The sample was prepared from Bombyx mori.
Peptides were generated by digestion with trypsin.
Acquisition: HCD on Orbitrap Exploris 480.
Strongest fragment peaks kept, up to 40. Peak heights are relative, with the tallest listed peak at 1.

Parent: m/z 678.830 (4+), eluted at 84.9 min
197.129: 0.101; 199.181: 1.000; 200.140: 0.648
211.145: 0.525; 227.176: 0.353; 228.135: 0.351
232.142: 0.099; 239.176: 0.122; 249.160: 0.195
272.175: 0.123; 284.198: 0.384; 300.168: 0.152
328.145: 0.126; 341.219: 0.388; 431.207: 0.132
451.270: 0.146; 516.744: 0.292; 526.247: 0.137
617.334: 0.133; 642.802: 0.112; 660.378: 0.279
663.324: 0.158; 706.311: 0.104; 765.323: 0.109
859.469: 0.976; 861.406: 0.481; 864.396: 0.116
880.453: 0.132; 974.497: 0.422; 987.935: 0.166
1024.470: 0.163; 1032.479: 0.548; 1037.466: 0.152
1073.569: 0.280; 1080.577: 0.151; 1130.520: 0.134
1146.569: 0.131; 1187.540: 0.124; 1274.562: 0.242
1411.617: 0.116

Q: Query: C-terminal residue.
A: The residue is arginine (R).

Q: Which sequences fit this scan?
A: LINLGQVNNYTAHSYYPTHMYGR
Reliability: 99%

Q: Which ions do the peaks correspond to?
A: 199.181 (a2), 227.176 (b2), 232.142 (y2), 341.219 (b3), 431.207 (y7++), 526.247 (y4), 706.311 (y11++), 861.406 (y7), 987.935 (y16++), 1024.470 (y8), 1037.466 (y17++), 1187.540 (y9), 1274.562 (y10), 1411.617 (y11)

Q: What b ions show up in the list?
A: b2 and b3.

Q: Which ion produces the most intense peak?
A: m/z 199.181 represents a2, namely the first 2 residues (LI), charge 1+, minus CO.